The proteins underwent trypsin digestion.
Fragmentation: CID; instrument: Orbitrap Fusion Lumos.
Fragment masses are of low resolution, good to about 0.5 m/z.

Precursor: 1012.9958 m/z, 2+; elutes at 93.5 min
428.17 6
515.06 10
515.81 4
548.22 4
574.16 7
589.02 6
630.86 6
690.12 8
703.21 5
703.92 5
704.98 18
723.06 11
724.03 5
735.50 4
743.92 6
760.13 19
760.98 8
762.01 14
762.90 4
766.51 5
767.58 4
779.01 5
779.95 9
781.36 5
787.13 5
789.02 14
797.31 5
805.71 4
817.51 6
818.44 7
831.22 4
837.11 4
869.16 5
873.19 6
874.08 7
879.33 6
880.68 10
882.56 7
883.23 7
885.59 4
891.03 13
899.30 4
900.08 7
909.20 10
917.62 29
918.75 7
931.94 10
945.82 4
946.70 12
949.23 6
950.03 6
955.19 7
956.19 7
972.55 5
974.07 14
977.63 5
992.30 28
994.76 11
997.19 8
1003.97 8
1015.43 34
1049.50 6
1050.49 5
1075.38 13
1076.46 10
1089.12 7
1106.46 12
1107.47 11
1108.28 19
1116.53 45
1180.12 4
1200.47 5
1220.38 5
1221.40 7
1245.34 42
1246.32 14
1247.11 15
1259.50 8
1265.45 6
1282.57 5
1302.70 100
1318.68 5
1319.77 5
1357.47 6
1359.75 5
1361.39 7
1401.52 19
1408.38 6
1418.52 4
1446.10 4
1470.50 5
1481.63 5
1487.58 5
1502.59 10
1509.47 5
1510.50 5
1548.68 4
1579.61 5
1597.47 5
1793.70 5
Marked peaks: {"589.02": "y5", "690.12": "y6", "704.98": "b6-H2O", "723.06": "b6", "724.03": "b6 isotope", "762.01": "b7-H2O", "762.90": "b7-H2O isotope", "779.95": "b7", "789.02": "y7", "891.03": "b8-H2O", "909.20": "b8", "992.30": "b9-H2O", "1003.97": "precursor-H2O++", "1015.43": "y9", "1116.53": "y10", "1245.34": "y11", "1246.32": "y11 isotope", "1302.70": "y12", "1401.52": "y13", "1418.52": "b13-H2O", "1502.59": "y14"}
Top candidate: YDLMTVGETPEVTTELAR
ID confidence: very high, 99%
Intensity explained: 43%
Cleavages seen: 9 of 17
Precursor neutral mass: 2023.977 Da
Residues whose order the peaks leave open: Y1-M4, P10-E11, T14-R18